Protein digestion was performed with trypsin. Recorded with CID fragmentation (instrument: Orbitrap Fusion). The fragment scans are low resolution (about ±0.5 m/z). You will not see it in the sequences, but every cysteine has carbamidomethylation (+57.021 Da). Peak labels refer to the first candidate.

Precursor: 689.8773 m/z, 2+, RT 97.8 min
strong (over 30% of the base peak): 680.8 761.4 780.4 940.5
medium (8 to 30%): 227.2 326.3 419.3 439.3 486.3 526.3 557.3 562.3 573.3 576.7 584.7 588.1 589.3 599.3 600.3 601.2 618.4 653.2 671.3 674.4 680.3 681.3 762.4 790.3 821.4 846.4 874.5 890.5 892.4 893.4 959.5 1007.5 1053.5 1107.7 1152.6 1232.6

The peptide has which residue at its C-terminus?
Arginine, written R.

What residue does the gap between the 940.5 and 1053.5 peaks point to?
The difference is 113.0, which corresponds to leucine or isoleucine (L/I), residue mass 113.1.

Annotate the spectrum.
y(6)+ 780.4
y(7)+ 940.5
y(8)+ 1053.5
y(9)+ 1152.6
y(9)++ 576.7
b(2)+ 227.2
b(3)+ 326.3
b(4)+ 439.3
b(5)+ 599.3
b(9)+ 1107.7
parent-H2O++ 680.8

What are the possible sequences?
LIVICPTFYPR - 99%

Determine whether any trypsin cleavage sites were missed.
None were missed.

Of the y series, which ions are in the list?
y6, y7, y8 and y9.